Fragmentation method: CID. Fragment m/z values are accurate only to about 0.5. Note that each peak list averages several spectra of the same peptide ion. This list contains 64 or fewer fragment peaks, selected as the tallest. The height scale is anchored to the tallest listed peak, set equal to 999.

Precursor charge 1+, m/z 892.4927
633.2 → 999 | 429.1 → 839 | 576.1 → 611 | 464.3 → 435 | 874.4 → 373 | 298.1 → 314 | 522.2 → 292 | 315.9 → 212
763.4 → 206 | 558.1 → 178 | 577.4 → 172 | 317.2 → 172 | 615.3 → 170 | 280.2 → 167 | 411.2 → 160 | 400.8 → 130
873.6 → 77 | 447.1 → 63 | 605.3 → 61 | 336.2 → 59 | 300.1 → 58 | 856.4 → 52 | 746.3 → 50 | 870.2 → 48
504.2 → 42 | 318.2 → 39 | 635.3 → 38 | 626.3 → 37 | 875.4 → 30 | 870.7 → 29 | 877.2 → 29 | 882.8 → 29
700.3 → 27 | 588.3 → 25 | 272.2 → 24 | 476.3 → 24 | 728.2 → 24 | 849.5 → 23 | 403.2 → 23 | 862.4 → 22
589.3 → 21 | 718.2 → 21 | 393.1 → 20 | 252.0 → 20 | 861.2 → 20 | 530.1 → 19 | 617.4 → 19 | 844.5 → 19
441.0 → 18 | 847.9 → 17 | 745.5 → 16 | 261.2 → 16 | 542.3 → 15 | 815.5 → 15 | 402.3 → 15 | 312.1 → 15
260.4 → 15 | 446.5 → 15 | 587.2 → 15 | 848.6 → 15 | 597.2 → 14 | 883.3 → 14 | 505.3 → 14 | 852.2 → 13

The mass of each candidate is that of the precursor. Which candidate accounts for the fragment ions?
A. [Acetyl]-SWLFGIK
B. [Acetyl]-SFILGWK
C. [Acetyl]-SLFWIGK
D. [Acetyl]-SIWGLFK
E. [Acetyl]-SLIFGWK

A

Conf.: almost certain, 99%
Assigned peaks:
- 633.2: b5
- 429.1: b3
- 576.1: b4
- 464.3: y4
- 874.4: prec-H2O
- 298.1: b2-H2O
- 315.9: b2
- 763.4: y6
- 558.1: b4-H2O
- 577.4: y5
- 317.2: y3
- 615.3: b5-H2O